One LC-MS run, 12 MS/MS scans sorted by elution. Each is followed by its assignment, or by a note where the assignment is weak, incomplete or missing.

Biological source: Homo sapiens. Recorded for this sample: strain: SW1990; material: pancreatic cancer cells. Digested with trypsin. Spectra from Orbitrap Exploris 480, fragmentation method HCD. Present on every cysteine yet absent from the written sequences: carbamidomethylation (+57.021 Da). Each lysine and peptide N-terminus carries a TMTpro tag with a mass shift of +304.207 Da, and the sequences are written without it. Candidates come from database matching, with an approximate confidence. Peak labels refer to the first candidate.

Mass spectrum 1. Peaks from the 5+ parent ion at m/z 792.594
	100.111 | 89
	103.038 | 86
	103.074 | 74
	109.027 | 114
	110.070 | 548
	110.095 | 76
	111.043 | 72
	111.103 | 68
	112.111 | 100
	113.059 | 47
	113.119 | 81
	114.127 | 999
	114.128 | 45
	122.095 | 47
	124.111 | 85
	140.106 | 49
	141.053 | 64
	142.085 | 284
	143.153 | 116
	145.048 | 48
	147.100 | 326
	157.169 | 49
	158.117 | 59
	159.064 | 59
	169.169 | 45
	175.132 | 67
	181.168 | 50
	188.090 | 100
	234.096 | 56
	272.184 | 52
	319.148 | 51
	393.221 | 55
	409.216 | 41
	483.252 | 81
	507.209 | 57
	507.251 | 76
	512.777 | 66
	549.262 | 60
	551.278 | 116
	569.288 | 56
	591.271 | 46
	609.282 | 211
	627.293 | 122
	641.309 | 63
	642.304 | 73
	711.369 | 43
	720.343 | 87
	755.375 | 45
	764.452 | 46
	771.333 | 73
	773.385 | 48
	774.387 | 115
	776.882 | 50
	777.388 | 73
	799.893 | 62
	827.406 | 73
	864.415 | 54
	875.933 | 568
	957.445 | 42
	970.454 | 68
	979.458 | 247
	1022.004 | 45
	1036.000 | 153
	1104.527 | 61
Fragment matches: 512.777 = y(5)^2, 720.343 = y(9)^2, 776.882 = y(10)^2, 827.406 = y(11)^2, 875.933 = y(12)^2, 799.893 = b(10)^2, 864.415 = b(11)^2, 979.458 = b(13)^2, 1036.000 = b(14)^2, 1104.527 = b(15)^2, 970.454 = b(13)-18^2, 110.070 = Imm-H, 777.388 = y(10)^2 iso1
Best candidate: ALY(+79.97)LQQRPEDETELHPTLNADDQECKR isolated at M+1
Confidence: 90%
Mods: phosphorylation on Y3
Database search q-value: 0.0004
Species: Homo sapiens
Neutral mass: 3957.934 Da (M+1 peak)
Stretches of unproven order: A1-D10, T12-E13, N19-D22, Q23-R27

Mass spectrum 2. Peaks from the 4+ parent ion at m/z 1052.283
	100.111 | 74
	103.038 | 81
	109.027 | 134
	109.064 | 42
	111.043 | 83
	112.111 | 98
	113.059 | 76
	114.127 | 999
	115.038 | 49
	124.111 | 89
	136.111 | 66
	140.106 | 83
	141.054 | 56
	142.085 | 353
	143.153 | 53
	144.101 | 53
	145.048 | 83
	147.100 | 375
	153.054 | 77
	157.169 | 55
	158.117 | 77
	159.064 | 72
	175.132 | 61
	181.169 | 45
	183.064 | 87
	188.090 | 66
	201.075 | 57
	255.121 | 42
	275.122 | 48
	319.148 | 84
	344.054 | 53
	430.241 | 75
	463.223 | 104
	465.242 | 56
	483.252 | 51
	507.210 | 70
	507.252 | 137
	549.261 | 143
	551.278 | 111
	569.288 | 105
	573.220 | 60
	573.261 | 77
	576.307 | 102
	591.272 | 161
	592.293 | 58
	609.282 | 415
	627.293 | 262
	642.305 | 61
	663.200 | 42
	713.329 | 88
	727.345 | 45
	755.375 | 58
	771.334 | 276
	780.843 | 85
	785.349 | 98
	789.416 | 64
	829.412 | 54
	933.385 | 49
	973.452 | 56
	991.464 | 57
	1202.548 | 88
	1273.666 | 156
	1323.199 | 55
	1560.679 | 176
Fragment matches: 463.223 = y(4), 576.307 = y(5), 789.416 = y(7), 1202.548 = y(10), 1560.679 = y(13), 780.843 = y(13)^2, 1273.666 = b(15)^2, 1323.199 = b(16)^2
Best candidate: KKPSTDEQTSSAEEDVPTCGY(+79.97)LNVLSNSR isolated at M+1
Confidence: 90%
Mods: phosphorylation on Y21
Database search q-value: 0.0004
Species: Homo sapiens
Neutral mass: 4205.103 Da (M+1 peak)
Stretches of unproven order: K1-D15, P17-C19, G20-L22, N23-V24, S26-R29

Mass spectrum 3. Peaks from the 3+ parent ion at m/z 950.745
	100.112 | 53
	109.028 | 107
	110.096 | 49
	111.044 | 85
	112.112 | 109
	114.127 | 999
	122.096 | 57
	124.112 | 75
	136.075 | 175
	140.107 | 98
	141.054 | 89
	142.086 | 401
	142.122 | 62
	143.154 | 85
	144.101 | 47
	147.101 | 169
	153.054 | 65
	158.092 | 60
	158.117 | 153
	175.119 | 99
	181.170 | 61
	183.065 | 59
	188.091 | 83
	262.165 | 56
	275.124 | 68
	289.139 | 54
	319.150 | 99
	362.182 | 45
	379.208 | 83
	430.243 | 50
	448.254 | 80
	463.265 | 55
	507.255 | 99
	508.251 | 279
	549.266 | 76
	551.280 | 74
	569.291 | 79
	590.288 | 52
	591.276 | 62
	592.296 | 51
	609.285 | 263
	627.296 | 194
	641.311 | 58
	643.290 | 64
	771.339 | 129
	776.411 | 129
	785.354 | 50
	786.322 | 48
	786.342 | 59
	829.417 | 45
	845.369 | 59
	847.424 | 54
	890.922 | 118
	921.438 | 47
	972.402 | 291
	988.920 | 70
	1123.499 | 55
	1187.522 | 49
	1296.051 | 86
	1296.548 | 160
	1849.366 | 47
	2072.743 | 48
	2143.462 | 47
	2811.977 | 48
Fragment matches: 175.119 = y(1), 379.208 = y(3), 508.251 = y(4), 786.342 = y(6), 972.402 = y(8), 776.411 = b(4), 158.092 = y(1)-17, 362.182 = y(3)-17, 786.322 = y(13)-17^2, 136.075 = Imm-Y
Best candidate: ENVEY(+79.97)IEREESDGEYDEFGR isolated at M+1
Confidence: 85%
Mods: phosphorylation on Y5
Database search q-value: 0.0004
Species: Homo sapiens
Neutral mass: 2849.213 Da (M+1 peak)
Stretches of unproven order: E1-E4, Y5-D12, G13-E14, Y15-D16, F18-G19

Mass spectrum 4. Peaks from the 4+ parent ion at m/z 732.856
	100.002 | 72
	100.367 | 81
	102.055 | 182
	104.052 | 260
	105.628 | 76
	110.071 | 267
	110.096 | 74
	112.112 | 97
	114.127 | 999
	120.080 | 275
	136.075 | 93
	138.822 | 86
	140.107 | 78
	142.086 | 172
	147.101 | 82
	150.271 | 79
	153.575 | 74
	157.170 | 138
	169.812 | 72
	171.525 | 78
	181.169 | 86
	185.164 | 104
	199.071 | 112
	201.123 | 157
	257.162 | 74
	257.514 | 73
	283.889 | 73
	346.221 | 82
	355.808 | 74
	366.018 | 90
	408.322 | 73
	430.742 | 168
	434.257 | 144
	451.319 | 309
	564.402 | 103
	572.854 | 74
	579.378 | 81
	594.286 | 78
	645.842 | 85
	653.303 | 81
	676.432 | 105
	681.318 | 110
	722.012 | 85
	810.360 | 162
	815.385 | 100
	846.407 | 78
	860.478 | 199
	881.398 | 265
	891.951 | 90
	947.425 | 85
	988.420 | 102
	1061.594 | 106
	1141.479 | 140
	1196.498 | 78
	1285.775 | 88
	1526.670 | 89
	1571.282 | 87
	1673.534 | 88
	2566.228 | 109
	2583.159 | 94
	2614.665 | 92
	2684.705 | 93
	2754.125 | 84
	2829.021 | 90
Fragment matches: 451.319 = y(1), 579.378 = y(2), 676.432 = y(3), 434.257 = b(1), 594.286 = b(2), 681.318 = b(3), 810.360 = b(4), 881.398 = b(5), 1141.479 = b(7), 860.478 = y(5)-98, 430.742 = y(5)-98^2, 102.055 = Imm-E, 104.052 = Imm-M
Best candidate: ECSEAMEVETSVISIDS(+79.97)PQK isolated at M+1
Confidence: 98%
Mods: phosphorylation on S17
Species: Homo sapiens
Neutral mass: 2927.395 Da (M+1 peak)
Stretches of unproven order: M6-E7, V8-S17

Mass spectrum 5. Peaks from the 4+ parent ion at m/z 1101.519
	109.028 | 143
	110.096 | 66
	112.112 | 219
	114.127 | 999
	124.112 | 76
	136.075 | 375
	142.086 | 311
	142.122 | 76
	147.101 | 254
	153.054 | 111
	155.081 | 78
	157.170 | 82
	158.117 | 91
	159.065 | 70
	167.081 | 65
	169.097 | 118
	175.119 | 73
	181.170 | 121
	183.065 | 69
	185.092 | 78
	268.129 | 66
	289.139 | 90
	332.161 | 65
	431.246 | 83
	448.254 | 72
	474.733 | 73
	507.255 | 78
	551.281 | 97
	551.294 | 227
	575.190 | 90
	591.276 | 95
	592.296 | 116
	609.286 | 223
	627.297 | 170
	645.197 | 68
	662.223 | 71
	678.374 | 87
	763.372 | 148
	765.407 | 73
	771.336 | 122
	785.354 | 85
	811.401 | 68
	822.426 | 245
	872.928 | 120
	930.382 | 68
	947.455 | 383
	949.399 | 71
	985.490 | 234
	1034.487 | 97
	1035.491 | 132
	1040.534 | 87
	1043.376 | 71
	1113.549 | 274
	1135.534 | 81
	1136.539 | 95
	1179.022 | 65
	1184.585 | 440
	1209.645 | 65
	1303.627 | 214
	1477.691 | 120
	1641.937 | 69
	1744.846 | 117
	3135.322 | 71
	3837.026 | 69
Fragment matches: 175.119 = y(1), 551.294 = y(5), 763.372 = y(7), 947.455 = y(9), 1034.487 = y(10), 1135.534 = y(11), 1303.627 = y(13), 1477.691 = y(15), 1744.846 = y(18), 872.928 = y(18)^2, 678.374 = b(4), 765.407 = b(5), 822.426 = b(6), 985.490 = b(7), 1113.549 = b(8), 1184.585 = b(9), 332.161 = int(PSF), 575.190 = int(PAYY(+79.97)), 136.075 = Imm-Y, 1035.491 = y(10) iso1, 1136.539 = y(11) iso1
Best candidate: QSSASGYQAPSTPSFPVSPAYY(+79.97)PGLSSPATSPSPDSAAFR isolated at M+1
Confidence: 40%
Alternatives: QSSASGYQAPSTPSFPVSPAY(+79.97)YPGLSSPATSPSPDSAAFR isolated at M+1 (40%); QSSASGYQAPST(+79.97)PSFPVSPAYYPGLSSPATSPSPDSAAFR isolated at M+1 (5%)
Species: Homo sapiens
Neutral mass: 4402.047 Da (M+1 peak)

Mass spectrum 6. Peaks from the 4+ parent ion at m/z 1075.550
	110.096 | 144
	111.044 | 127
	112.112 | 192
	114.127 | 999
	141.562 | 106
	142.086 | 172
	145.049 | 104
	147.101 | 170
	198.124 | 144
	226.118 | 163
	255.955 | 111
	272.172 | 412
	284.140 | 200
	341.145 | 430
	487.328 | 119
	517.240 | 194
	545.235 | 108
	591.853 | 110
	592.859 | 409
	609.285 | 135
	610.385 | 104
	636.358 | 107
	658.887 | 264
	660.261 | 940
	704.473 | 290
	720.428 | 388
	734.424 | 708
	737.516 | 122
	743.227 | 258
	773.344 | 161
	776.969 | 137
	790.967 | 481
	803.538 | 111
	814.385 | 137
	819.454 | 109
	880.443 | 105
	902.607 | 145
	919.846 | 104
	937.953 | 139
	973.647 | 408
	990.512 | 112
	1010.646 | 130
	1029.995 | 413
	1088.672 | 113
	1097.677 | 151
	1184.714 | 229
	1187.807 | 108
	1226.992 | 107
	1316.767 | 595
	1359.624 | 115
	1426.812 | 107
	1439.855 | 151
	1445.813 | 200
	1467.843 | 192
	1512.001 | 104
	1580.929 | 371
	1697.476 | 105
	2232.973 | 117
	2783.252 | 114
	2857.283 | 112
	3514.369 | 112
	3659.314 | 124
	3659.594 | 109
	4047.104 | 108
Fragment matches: 272.172 = y(2), 704.473 = y(3), 803.538 = y(4), 902.607 = y(5), 973.647 = y(6), 487.328 = y(6)^2, 1088.672 = y(7), 1316.767 = y(9), 658.887 = y(9)^2, 1445.813 = y(10), 880.443 = y(12)^2, 937.953 = y(13)^2, 1029.995 = y(15)^2, 1359.624 = y(21)^2, 737.516 = b(1), 1010.646 = b(4), 1097.677 = b(5), 1184.714 = b(6), 592.859 = b(6)^2, 1467.843 = b(8), 734.424 = b(8)^2, 1580.929 = b(9), 790.967 = b(9)^2, 1439.855 = a(8), 198.124 = int(PQ-28), 226.118 = int(PQ), 284.140 = int(PW), 341.145 = int(PQD), 545.235 = int(PQDGF), 660.261 = int(PQDGFD), 743.227 = int(PSDY(+79.97)AE)
Best candidate: KSVSSSPWLPQDGFDPSDY(+79.97)AEPMDAVVKPR isolated at M+1
Confidence: 99%
Mods: phosphorylation on Y19
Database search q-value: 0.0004
Species: Homo sapiens
Neutral mass: 4298.171 Da (M+1 peak)
Stretches of unproven order: S2-S4, P7-W8, P10-D15, P16-S17, Y19-A20, P22-M23, P29-R30

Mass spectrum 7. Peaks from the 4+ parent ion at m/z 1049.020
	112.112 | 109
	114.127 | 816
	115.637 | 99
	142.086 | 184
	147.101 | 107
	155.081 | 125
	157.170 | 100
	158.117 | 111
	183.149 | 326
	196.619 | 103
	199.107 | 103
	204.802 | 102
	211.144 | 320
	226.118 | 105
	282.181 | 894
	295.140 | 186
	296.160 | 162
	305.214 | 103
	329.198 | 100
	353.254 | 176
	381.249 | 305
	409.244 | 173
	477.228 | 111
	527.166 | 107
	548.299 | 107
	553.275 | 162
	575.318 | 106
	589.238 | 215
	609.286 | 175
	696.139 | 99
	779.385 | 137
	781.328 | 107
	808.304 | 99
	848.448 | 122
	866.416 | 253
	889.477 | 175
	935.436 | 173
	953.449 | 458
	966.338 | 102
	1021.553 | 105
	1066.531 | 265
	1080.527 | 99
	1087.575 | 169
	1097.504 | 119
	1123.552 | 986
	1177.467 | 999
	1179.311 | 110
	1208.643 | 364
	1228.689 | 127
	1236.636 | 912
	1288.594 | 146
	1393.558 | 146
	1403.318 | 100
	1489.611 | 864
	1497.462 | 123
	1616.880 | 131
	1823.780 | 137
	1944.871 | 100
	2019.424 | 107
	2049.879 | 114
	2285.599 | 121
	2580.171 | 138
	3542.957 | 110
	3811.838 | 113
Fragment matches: 808.304 = y(6), 1177.467 = y(10), 589.238 = y(10)^2, 1489.611 = y(14), 1097.504 = y(22)^2, 1288.594 = y(26)^2, 548.299 = b(2), 779.385 = b(5), 866.416 = b(6), 953.449 = b(7), 1066.531 = b(8), 1123.552 = b(9), 1236.636 = b(10), 1616.880 = b(14), 935.436 = b(7)-18, 1208.643 = a(10), 155.081 = int(GP), 183.149 = int(IP-28), 199.107 = int(PT), 211.144 = int(IP), 226.118 = int(GPA), 282.181 = int(PIA), 296.160 = int(PTP), 381.249 = int(IGIP), 409.244 = int(PPTI), 305.214 = cleaved tag
Best candidate: ENSGSSSIGIPIAVPTPSPPTIGPAAPGSAPGSQY(+79.97)GTMTR isolated at M+1
Confidence: 90%
Mods: phosphorylation on Y35
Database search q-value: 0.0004
Species: Homo sapiens
Neutral mass: 4192.051 Da (M+1 peak)
Stretches of unproven order: E1-N2, S3-S5, P11-V14, P15-S18, P19-A26, P27-A30, P31-Q34, Y35-R40

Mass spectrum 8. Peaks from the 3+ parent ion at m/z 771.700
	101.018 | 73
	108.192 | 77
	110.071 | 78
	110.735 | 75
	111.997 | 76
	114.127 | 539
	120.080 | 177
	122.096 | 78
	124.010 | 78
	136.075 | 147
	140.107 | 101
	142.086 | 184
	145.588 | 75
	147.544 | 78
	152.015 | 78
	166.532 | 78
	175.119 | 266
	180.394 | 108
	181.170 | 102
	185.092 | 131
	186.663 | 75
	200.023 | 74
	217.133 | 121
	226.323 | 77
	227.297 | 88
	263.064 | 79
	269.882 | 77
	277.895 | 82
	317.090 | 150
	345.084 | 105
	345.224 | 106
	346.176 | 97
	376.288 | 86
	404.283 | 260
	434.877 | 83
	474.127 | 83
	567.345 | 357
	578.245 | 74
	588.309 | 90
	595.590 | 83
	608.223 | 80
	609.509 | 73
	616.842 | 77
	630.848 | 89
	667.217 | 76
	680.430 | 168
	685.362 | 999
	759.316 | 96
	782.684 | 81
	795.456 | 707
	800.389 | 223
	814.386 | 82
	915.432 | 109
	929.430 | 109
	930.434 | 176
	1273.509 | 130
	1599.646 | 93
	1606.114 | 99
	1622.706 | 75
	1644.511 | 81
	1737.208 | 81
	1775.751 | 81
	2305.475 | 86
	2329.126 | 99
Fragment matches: 175.119 = y(1), 345.224 = y(3), 588.309 = y(5), 685.362 = y(6), 800.389 = y(7), 929.430 = y(8), 1273.509 = y(10), 759.316 = y(12)^2, 404.283 = b(1), 567.345 = b(2), 680.430 = b(3), 795.456 = b(4), 376.288 = a(1), 317.090 = int(TY(+79.97)-28), 345.084 = int(TY(+79.97)), 346.176 = int(PFT), 474.127 = int(TY(+79.97)E), 120.080 = Imm-F, 136.075 = Imm-Y, 930.434 = y(8) iso1
Best candidate: VYIDPFTY(+79.97)EDPNEAVR isolated at M+1
Confidence: 95%
Mods: phosphorylation on Y8
Neutral mass: 2312.078 Da (M+1 peak)
Stretches of unproven order: P5-F6, T7-Y8, N12-E13, A14-V15

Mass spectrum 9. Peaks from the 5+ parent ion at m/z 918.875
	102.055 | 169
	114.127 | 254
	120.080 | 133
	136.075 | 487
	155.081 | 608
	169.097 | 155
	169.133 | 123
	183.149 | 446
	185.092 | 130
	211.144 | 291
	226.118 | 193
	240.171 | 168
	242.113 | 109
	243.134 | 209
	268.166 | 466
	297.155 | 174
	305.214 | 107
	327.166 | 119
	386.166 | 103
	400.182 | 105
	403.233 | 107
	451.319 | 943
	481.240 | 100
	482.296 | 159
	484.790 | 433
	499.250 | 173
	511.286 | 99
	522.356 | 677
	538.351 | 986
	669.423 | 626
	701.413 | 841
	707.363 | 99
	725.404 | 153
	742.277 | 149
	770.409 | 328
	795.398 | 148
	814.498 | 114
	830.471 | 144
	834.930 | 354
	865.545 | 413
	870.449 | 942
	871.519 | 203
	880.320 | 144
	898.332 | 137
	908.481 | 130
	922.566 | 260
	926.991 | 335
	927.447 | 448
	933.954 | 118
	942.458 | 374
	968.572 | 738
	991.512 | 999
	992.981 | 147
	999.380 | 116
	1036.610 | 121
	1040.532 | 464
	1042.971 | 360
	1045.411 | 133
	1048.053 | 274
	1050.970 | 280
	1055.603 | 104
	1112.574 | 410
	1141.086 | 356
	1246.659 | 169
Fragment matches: 451.319 = y(1), 538.351 = y(2), 701.413 = y(3), 814.498 = y(4), 871.519 = y(5), 968.572 = y(6), 484.790 = y(6)^2, 1055.603 = y(7), 942.458 = y(15)^2, 992.981 = y(16)^2, 770.409 = b(8)^2, 834.930 = b(9)^2, 870.449 = b(10)^2, 926.991 = b(11)^2, 991.512 = b(12)^2, 1048.053 = b(13)^2, 1112.574 = b(14)^2, 1141.086 = b(15)^2, 155.081 = int(GP), 183.149 = int(PL-28), 185.092 = int(SP), 211.144 = int(PL), 242.113 = int(PGS), 243.134 = int(LE), 268.166 = int(GPL), 386.166 = int(PGSGS), 499.250 = int(PGSGSI), 102.055 = Imm-E, 136.075 = Imm-Y, 305.214 = cleaved tag
Best candidate: KLDDQSEDEALELEGPLITPGSGSIY(+79.97)SSPGLYSK isolated at M+2
Confidence: 98%
Mods: phosphorylation on Y26
Species: Homo sapiens
Neutral mass: 4589.339 Da (M+2 peak)
Stretches of unproven order: K1-D8, P16-I18, P20-S27

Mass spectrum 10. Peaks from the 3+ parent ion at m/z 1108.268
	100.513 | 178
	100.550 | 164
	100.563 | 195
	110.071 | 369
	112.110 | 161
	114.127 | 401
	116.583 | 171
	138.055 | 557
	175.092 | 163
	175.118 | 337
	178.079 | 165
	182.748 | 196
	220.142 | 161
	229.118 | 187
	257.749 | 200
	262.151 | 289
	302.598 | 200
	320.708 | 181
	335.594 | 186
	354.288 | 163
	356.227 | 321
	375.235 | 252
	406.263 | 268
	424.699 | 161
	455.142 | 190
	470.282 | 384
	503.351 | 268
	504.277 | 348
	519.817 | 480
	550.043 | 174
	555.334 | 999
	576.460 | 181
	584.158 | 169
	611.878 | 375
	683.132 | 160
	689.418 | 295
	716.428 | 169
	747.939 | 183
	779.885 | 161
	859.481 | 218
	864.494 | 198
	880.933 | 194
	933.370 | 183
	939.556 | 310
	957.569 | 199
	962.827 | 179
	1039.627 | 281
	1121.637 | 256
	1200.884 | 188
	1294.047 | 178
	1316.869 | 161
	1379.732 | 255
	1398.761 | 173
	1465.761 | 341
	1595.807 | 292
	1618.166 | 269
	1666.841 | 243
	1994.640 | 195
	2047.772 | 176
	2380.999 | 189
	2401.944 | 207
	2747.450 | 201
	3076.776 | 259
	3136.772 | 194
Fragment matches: 175.118 = y(1), 262.151 = y(2), 375.235 = y(3), 504.277 = y(4), 716.428 = y(6), 957.569 = y(8), 1465.761 = y(13), 503.351 = b(2), 320.708 = b(3)^2, 356.227 = b(4)^2, 939.556 = b(6), 470.282 = b(6)^2, 519.817 = b(7)^2, 555.334 = b(8)^2, 611.878 = b(9)^2, 110.071 = Imm-H
Best candidate: VVHAVEVALATFNAESNGSYLQLVEISR isolated at M+2
Confidence: 90%
Alternatives: VVHAVEVALATFNAESN(+0.98)GSYLQLVEISR isolated at M+1 (5%)
Mods: only the fixed ones
Species: Bos taurus
Neutral mass: 3321.782 Da (M+2 peak)
Stretches of unproven order: V1-V2, V5-E6, A10-E15, S16-Y20, L21-Q22, L23-V24

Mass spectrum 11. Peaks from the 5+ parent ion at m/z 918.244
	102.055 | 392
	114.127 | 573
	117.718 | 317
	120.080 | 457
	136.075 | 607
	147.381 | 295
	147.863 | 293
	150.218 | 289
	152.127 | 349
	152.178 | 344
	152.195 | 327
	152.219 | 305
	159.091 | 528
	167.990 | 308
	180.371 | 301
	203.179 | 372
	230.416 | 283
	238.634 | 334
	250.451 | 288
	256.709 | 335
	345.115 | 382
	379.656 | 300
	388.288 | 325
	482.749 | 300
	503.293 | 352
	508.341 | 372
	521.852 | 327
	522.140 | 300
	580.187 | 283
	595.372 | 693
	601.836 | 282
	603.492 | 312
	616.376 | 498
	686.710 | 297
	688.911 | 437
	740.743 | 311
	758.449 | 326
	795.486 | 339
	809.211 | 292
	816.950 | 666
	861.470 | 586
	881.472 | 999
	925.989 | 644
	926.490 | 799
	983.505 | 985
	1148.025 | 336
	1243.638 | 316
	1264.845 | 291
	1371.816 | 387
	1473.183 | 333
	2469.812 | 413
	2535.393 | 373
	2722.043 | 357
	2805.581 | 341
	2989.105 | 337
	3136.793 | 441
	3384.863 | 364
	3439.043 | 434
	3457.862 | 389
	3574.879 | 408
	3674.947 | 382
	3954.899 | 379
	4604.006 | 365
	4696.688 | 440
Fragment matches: 503.293 = y(4), 616.376 = y(5), 758.449 = y(7), 688.911 = y(10)^2, 861.470 = y(13)^2, 925.989 = y(14)^2, 983.505 = y(15)^2, 816.950 = b(9)^2, 881.472 = b(10)^2, 102.055 = Imm-E, 120.080 = Imm-F, 159.091 = Imm-W, 926.490 = y(14)^2 iso1
Best candidate: LHKTEDGGWEWS(+79.97)DDEFDEESEEGKAAISQLR isolated at M+1
Confidence: 90%
Mods: phosphorylation on S12
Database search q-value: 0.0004
Species: Homo sapiens
Neutral mass: 4586.184 Da (M+1 peak)
Stretches of unproven order: L1-W9, W11-F16, E19-E21, E22-K24, S28-R31

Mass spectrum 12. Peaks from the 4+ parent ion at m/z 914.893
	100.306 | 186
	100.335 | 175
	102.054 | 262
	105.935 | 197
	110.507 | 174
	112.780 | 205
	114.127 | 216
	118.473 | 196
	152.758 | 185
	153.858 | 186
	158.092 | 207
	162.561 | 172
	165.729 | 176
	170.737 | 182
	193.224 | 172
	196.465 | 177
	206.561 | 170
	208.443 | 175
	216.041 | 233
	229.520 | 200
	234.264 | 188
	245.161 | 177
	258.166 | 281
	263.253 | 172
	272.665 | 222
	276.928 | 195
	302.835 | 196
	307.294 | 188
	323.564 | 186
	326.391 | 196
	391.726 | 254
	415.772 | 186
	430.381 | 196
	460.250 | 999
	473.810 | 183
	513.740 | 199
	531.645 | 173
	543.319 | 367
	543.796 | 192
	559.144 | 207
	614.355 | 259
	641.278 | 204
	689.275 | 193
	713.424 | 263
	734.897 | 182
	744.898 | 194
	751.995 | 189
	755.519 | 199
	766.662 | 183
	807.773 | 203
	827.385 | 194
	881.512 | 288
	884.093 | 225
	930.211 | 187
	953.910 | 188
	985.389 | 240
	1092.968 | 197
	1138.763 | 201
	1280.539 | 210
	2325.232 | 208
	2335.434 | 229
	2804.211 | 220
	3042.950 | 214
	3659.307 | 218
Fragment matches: 460.250 = y(4), 543.319 = b(2), 614.355 = b(3), 713.424 = b(4), 985.389 = b(14)^2, 158.092 = y(1)-17, 391.726 = b(5)-98^2, 881.512 = b(6)-98, 559.144 = int(DY(+79.97)AE), 102.054 = Imm-E, 216.041 = Imm-Y(ph)
Best candidate: THAVS(+79.97)VSETDDY(+79.97)AEIIDEEDTYTM(+15.99)PSTR isolated at M+1
Confidence: 45%
Alternatives: THAVSVSETDDY(+79.97)AEIIDEEDTY(+79.97)TM(+15.99)PSTR isolated at M+1 (15%); THAVS(+79.97)VSETDDYAEIIDEEDTY(+79.97)TM(+15.99)PSTR isolated at M+1 (10%)
Neutral mass: 3655.543 Da (M+1 peak)